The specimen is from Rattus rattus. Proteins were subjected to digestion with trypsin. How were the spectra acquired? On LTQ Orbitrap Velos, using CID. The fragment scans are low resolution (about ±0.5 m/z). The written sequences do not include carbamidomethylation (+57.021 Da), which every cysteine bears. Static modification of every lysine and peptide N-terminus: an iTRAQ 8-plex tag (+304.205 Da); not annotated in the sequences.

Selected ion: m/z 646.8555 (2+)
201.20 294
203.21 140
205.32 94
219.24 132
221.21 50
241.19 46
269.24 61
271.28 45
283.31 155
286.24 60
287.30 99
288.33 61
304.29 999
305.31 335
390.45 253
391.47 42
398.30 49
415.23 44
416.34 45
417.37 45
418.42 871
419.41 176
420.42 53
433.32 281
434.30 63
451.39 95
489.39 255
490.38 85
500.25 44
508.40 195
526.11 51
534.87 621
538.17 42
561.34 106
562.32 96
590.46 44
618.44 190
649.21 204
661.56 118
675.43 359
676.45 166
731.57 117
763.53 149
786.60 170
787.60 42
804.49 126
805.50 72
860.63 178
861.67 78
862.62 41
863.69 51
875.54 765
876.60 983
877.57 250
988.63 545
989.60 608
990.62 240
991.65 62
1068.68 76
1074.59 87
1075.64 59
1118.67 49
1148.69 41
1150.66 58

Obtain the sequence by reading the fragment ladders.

With a charge of 2+, the precursor at m/z 646.8555 amounts to 1291.696 Da as a neutral molecule.

y series, reading in from the C-terminus, initial value water plus a proton (19.018):
y2 304.29: +285.27 = tentatively E + R, or V + W, order unknown
y3 433.32: +129.03 = E
y4 562.32: +129.00 = E
y5 675.43: +113.11 = L/I
y6 804.49: +129.06 = E
y7 875.54: +71.05 = A
The last y ion falls 417.16 short of MH+, which corresponds to L/I with the terminal +304.21

The b ladder begins at 1.007 (a proton) and is read from the N-terminus:
b1 418.42: +417.41 = L/I with the terminal +304.21
b2 489.39: +70.97 = A
b3 618.44: +129.05 = E
b4 731.57: +113.13 = L/I
b5 860.63: +129.06 = E
b6 989.60: +128.97 = E
b7 1118.67: +129.07 = E
Gap from the last b ion to MH+ - H2O: 156.02 = R

The matched peptide reads IAELEEER and has a calculated mass of 1291.693 Da. The steps do not tell L from I, so the letters chosen there are not shown by the ladders.

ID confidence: 0.99
Fragment annotation: 286.24: y2-H2O; 287.30: y2-NH3; 304.29: y2; 390.45: a1; 415.23: y3-H2O; 416.34: y3-NH3; 418.42: b1; 419.41: b1 isotope; 433.32: y3; 434.30: y3 isotope; 489.39: b2; 490.38: b2 isotope; 562.32: y4; 590.46: a3; 618.44: b3; 675.43: y5; 676.45: y5 isotope; 731.57: b4; 804.49: y6; 805.50: y6 isotope; 860.63: b5; 861.67: b5 isotope; 875.54: y7; 989.60: b6; 990.62: b6 isotope; 1118.67: b7